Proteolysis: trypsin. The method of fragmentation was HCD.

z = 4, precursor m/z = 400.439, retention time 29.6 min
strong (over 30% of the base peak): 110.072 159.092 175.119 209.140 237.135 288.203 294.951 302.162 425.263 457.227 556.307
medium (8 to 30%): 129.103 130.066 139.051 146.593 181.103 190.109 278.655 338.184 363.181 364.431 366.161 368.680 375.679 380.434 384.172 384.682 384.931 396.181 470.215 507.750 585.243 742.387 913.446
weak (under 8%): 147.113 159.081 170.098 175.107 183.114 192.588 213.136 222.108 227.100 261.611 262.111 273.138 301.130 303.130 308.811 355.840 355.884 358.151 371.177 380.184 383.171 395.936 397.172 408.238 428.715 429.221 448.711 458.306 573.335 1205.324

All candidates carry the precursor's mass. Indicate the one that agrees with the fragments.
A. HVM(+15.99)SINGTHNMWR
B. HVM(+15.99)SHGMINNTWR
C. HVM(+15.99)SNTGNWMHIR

HVM(+15.99)SNTGNWMHIR, candidate C. Per candidate, the matched b and y ions number 5 for A, 5 for B and 15 for C.

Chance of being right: 99%
Ions assigned: 175.119 = y1 | 288.203 = y2 | 425.263 = y3 | 213.136 = y3++ | 556.307 = y4 | 278.655 = y4++ | 742.387 = y5 | 428.715 = y6++ | 913.446 = y7 | 457.227 = y7++ | 507.750 = y8++ | 237.135 = b2 | 384.172 = b3 | 192.588 = b3++ | 585.243 = b5 | 408.238 = y3-NH3 | 363.181 = y5-NH3++ | 448.711 = y7-NH3++ | 366.161 = b3-H2O | 227.100 = b4-H2O++ | 209.140 = a2 | 395.936 = precursor-H2O++++ | 396.181 = precursor-NH3++++ | 301.130 = internal NW | 303.130 = internal SNT | 358.151 = internal GNW | 110.072 = imm H | 159.092 = imm W | 429.221 = y6++ M+1